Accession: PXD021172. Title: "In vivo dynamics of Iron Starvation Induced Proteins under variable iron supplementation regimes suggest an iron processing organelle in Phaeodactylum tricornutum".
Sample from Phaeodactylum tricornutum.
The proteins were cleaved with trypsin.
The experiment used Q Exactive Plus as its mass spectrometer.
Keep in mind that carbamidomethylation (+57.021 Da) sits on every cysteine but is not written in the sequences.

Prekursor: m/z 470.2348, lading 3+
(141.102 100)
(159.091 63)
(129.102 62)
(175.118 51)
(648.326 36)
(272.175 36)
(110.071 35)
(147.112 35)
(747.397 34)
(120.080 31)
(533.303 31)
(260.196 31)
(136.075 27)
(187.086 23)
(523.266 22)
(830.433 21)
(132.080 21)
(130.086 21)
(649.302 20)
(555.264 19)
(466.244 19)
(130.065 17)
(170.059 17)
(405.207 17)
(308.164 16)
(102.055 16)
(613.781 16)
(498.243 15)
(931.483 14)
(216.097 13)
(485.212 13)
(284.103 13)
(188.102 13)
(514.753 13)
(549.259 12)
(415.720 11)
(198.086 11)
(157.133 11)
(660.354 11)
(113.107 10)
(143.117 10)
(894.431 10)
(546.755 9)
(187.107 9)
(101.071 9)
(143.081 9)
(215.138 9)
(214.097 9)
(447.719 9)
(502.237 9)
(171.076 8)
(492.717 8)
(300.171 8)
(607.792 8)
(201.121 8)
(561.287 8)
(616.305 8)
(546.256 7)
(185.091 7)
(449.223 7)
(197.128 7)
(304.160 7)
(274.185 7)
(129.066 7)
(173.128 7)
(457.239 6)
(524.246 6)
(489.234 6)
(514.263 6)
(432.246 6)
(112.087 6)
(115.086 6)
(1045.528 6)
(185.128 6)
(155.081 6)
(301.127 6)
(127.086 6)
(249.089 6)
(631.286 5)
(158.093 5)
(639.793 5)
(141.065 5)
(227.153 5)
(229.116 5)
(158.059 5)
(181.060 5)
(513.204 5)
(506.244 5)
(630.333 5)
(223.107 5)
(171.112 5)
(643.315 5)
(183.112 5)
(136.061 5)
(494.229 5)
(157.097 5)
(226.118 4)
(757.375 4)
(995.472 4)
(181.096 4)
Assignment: LWNTM[Oxidation]VDKTER
Reliability: 98%
PTMs: oxidation on M5
Calculated mass: 1407.6816 Da
Explained intensity: 36%
Bond coverage: 9 of 10
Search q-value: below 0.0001
Protein's organism: Phaeodactylum tricornutum
Observed mass: 1407.683 Da
Fragment assignments: 175.12 = y(1), 304.16 = y(2), 405.21 = y(3), 533.30 = y(4), 648.33 = y(5), 747.40 = y(6), 894.43 = y(7), 447.72 = y(7) 2+, 995.47 = y(8), 498.24 = y(8) 2+, 555.26 = y(9) 2+, 300.17 = b(2), 158.09 = y(1)-NH3, 830.43 = y(7)-CH4SO, 415.72 = y(7)-CH4SO 2+, 931.48 = y(8)-CH4SO, 466.24 = y(8)-CH4SO 2+, 489.23 = y(8)-H2O 2+, 1045.53 = y(9)-CH4SO, 523.27 = y(9)-CH4SO 2+, 546.26 = y(9)-H2O 2+, 546.76 = y(9)-NH3 2+, 639.79 = y(10)-NH3 2+, 494.23 = b(8)-NH3 2+, 272.18 = a(2), 102.06 = E immonium, 112.09 = R-NH3 immonium, 159.09 = W immonium